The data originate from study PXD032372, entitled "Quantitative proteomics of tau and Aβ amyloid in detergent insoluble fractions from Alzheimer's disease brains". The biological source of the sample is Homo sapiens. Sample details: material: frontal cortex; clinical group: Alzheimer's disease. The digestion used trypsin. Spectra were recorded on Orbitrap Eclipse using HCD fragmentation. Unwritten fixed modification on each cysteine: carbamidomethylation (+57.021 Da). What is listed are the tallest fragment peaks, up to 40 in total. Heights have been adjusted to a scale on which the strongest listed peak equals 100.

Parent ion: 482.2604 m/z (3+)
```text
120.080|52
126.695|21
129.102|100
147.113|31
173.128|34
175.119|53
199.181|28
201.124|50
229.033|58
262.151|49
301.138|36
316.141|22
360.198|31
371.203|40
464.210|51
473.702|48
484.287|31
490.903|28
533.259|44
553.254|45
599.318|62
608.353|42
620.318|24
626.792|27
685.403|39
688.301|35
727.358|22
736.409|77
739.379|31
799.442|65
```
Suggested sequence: KTESSLSLDIHSK
How sure: 99%
Chemical formula: C61H105N17O23 | Precursor mass error: +1.7 ppm | Bonds covered: 6 of 12 | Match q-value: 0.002
Matched peaks:
* 129.102 = y1-H2O
* 147.113 = y1
* 371.203 = y3
* 484.287 = y4
* 533.259 = b5
* 599.318 = y5
* 799.442 = y7